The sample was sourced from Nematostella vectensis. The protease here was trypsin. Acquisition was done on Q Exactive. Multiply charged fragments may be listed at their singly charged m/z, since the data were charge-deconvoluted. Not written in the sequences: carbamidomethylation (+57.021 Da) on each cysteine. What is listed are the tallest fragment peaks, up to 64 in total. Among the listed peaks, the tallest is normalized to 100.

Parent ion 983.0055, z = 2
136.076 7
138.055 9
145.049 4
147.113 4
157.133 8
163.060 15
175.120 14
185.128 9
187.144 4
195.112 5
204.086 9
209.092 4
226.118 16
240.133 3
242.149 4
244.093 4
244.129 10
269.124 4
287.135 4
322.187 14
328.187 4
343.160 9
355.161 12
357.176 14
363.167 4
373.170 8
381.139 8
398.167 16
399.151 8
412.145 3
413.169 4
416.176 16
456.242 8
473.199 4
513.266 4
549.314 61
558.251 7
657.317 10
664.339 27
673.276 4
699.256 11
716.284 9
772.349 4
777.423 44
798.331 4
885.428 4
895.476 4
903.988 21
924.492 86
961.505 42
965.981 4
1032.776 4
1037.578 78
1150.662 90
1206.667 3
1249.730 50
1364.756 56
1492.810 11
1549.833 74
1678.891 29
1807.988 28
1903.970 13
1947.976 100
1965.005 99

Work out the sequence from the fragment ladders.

The precursor appears at m/z 983.0055 with charge 2+; its neutral mass is 1963.996 Da.

y series, C-terminal end first, starting from the mass of water plus a proton (19.018):
y1 175.120: +156.102 = R
y2 322.187: +147.067 = F
y4 549.314: +227.127 = a gap (could be A + R, or L/I + N, or Q + V, in either order)
y5 664.339: +115.025 = D
y6 777.423: +113.084 = L/I
y7 924.492: +147.069 = F
y8 1037.578: +113.086 = L/I
y9 1150.662: +113.084 = L/I
y10 1249.730: +99.068 = V
y11 1364.756: +115.026 = D
y12 1492.810: +128.054 = Q
y13 1549.833: +57.023 = G
y14 1678.891: +129.058 = E
Last y -> MH+ (whole peptide): 286.11 = a gap, not read here

The b-ion series, read from the N-terminus, with a start of 1.007 (one proton):
b(n) 287.135: +286.128 = a gap, not read here
b(n) 416.176: +129.041 = E
b(n) 473.199: +57.023 = G
b(n) 716.284: +243.085 = a gap (could be D + Q, or E + N, or G + W, in either order)

From these steps alone: [gap 286.128]EGQDVLLFLD[gap 227.127]FR. L is written for L/I.

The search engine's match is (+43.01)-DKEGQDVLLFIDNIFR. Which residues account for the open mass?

The gap of 286.128 is (+43.01)-DK, calculated 286.128.
The gap of 227.127 is NI, calculated 227.127.
The whole peptide comes to 1964.000 Da, against 1963.996 measured.

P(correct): 0.85
Fragment matches: 175.120 is y1, 244.093 is int(QD), 269.124 is b2-18, 287.135 is b2, 322.187 is y2, 328.187 is int(DVL), 343.160 is int(QDV), 398.167 is b3-18, 399.151 is b3-17, 416.176 is b3, 456.242 is int(QDVL), 473.199 is b4, 549.314 is y4, 664.339 is y5, 699.256 is b6-17, 716.284 is b6, 777.423 is y6, 798.331 is b7-17, 895.476 is y15-17^2, 903.988 is y15^2, 924.492 is y7, 1037.578 is y8, 1150.662 is y9, 1249.730 is y10, 1364.756 is y11, 1492.810 is y12, 1549.833 is y13, 1678.891 is y14, 1965.005 is p